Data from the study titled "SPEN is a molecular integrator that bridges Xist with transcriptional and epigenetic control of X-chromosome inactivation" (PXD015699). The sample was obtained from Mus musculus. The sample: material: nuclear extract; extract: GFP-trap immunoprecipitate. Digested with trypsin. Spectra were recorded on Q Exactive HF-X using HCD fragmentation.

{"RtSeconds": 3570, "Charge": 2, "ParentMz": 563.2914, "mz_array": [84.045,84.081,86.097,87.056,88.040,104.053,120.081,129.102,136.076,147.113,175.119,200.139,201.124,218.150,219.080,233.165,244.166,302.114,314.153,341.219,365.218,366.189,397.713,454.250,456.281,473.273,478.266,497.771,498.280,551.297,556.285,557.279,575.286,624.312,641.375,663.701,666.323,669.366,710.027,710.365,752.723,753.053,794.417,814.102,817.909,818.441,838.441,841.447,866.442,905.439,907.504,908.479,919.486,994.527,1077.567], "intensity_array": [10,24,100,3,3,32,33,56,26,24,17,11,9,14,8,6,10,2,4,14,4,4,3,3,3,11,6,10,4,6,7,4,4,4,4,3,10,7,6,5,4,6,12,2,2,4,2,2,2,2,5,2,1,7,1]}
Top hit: MSLKDWFAK
Assignment confidence: almost certain, 99%
Alternatives: none
Modifications: none
Monoisotopic mass: 1124.5689 Da
Mass error: -0.5 ppm
Explained intensity: 68%
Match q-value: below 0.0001
From protein: Transcription elongation factor SPT5 (Supt5h, O55201)
Location: 318-326
Order not shown by the fragments: none
Ions assigned: {"imm(K-NH3)": 84.08, "imm(L/I)": 86.10, "imm(D)": 88.04, "imm(M)": 104.05, "imm(F)": 120.08, "y1-H2O": 129.10, "y1": 147.11, "y2-H2O": 200.14, "y2-NH3": 201.12, "y2": 218.15, "b2": 219.08, "int. DW": 302.11, "b3-H2O": 314.15, "y3": 365.22, "y6++": 397.71, "y8++": 497.77, "y4": 551.30, "b5-H2O": 557.28, "b5": 575.29, "y5": 666.32, "y6": 794.42, "y7": 907.50, "y8": 994.53}